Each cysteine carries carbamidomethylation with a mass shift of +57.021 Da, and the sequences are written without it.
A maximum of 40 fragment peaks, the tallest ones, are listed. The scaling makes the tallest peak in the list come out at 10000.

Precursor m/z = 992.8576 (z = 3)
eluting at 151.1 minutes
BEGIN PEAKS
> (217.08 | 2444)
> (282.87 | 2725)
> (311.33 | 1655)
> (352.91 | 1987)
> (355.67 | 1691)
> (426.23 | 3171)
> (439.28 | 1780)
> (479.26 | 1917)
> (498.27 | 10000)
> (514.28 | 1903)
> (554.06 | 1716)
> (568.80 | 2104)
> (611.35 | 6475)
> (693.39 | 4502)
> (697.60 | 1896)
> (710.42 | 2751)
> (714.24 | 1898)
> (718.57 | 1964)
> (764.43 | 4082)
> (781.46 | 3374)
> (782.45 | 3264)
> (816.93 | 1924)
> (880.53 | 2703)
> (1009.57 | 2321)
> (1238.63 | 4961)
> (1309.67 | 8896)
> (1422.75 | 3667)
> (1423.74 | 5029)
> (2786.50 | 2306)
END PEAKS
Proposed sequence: TGPAVATLAGVSEAESLIADNEVAVIGFFK
Confidence in the match: very likely, 90%
Chemical formula: C134H214N32O44
Theoretical neutral mass: 2975.5492 Da
Mass error: +0.6 ppm
Explained intensity: 68%
Backbone bonds with an ion: 11 of 29
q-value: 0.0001
Species: Sparus aurata
Observed mass: 2975.551 Da
Residues whose order the peaks leave open: T1-V5, A6-A9, G10-L17, D20-N21, G27-K30
Ions assigned:
* 217.08 = int. SE
* 426.23 = b5
* 479.26 = b6-H2O
* 498.27 = y4
* 611.35 = y5
* 693.39 = b8-H2O
* 710.42 = y6
* 764.43 = b9-H2O
* 781.46 = y7
* 782.45 = b9
* 880.53 = y8
* 1009.57 = y9
* 1238.63 = y11
* 1309.67 = y12
* 1422.75 = y13

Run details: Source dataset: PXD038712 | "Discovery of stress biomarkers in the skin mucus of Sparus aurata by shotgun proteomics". Species sampled: Sparus aurata. Recorded for this sample: material: skin mucus; treatment: hypoxia. The peptides come from proteins digested with trypsin. Measured on Q Exactive.